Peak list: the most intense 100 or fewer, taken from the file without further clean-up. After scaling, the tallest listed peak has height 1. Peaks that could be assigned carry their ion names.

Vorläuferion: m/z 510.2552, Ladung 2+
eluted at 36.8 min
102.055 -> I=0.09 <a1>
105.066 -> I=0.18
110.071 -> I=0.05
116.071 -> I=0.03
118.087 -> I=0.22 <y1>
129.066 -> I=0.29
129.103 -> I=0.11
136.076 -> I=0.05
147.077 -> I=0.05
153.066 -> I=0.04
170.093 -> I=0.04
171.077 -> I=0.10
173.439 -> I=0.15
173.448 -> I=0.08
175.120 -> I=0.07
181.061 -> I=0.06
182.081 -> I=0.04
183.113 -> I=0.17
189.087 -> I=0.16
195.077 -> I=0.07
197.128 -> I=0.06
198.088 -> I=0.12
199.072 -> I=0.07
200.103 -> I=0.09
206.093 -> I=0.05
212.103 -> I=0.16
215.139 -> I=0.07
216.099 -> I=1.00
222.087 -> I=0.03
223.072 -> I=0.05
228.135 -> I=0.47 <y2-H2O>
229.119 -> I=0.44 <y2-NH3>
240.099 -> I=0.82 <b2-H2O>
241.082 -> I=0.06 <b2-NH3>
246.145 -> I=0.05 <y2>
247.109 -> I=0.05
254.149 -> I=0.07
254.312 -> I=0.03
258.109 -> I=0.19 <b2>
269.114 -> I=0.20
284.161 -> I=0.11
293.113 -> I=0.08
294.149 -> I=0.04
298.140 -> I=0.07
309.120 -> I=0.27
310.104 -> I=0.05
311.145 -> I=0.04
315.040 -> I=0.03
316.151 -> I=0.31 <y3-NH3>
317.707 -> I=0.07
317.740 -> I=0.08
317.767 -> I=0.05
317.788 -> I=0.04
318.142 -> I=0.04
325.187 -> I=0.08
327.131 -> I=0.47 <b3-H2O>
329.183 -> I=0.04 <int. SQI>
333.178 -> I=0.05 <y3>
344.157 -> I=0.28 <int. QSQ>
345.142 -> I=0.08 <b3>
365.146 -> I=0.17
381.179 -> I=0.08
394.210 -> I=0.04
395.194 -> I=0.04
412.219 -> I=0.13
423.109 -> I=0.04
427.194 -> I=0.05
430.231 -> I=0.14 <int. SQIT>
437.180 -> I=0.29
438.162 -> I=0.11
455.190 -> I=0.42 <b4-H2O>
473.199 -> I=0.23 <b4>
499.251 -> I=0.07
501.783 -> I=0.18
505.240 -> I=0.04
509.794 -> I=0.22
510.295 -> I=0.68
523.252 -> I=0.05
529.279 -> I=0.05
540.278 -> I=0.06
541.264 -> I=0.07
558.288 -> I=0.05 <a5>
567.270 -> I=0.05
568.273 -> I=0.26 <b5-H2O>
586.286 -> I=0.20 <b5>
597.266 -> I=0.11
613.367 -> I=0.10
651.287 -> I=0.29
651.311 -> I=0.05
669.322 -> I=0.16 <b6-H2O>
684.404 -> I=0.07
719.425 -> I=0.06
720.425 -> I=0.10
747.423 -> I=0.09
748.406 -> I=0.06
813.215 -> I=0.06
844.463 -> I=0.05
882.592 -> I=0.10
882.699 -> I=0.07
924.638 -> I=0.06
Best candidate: EQSQITSQV
P(correct): 99%
Mods: none
Formula: C41H70N12O18
Monoisotopic mass: 1018.4931 Da
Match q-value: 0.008
Organism: Homo sapiens
Measured neutral mass: 1018.496 Da

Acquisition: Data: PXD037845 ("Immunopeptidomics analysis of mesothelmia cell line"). Organism(s): Homo sapiens. Measurement was carried out with no protease digestion. Measured on Orbitrap Fusion.